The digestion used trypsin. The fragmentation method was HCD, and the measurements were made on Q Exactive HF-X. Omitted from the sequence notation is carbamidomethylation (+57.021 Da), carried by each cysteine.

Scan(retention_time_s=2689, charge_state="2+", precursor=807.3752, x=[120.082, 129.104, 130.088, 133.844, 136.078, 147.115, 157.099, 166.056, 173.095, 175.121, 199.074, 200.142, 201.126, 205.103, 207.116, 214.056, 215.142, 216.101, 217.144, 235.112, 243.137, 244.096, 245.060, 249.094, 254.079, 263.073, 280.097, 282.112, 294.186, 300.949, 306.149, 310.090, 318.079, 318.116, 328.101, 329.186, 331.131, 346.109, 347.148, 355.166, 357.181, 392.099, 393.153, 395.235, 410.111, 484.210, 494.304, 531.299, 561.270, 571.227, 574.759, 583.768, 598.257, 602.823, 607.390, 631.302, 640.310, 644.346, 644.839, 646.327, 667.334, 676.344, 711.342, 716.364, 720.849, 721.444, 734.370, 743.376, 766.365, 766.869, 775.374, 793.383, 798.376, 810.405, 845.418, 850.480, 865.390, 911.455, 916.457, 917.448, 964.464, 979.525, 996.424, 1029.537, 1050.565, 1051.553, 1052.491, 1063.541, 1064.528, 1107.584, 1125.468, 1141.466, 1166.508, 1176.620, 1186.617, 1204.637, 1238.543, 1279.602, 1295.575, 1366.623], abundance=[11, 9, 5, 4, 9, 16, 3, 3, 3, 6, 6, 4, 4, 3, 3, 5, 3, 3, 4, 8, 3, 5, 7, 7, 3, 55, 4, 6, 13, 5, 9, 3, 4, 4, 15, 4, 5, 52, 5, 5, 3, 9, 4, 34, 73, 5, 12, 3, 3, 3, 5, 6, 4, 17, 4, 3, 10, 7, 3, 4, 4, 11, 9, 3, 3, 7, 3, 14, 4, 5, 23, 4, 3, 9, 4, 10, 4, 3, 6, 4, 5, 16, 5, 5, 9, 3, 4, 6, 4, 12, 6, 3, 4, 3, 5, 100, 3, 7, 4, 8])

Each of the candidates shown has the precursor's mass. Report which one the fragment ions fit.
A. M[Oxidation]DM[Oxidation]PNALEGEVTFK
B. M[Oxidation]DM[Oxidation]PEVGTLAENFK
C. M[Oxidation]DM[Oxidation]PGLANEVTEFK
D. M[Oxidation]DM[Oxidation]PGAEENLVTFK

Option D. A count of matched b and y ions gives 10 for A, 8 for B, 9 for C and 14 for D.

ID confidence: 99%
Peak assignments: 120.082 = imm(F) | 129.104 = y1-H2O+ | 130.088 = y1-NH3+ | 147.115 = y1+ | 199.074 = b2-CH4SO+ | 201.126 = internal VT | 216.101 = internal EN-CO | 244.096 = internal EN | 245.060 = b2-H2O+ | 263.073 = b2+ | 294.186 = y2+ | 346.109 = b3-CH4SO+ | 355.166 = internal PGAE | 357.181 = internal ENL | 392.099 = b3-H2O+ | 395.235 = y3+ | 410.111 = b3+ | 484.210 = internal PGAEE | 494.304 = y4+ | 571.227 = b6-CH4SO+ | 598.257 = internal PGAEEN | 602.823 = y11++ | 607.390 = y5+ | 644.346 = y12-CH4SO++ | 667.334 = y12-H2O++ | 676.344 = y12++ | 775.374 = parent-CH4SO++ | 798.376 = parent-H2O++ | 850.480 = y7+ | 979.525 = y8+ | 1050.565 = y9+ | 1107.584 = y10+ | 1186.617 = y11-H2O+ | 1204.637 = y11+
Further peaks fit a co-eluting peptide: TM[Oxidation]AGLEMTEEMAER, charge 2, m/z 807.86; its peaks: 175.121 = y1+ | 249.094 = b2+ | 865.390 = y7+ | 996.424 = y8+ | 1125.468 = y9+ | 1295.575 = y11+ | 1366.623 = y12+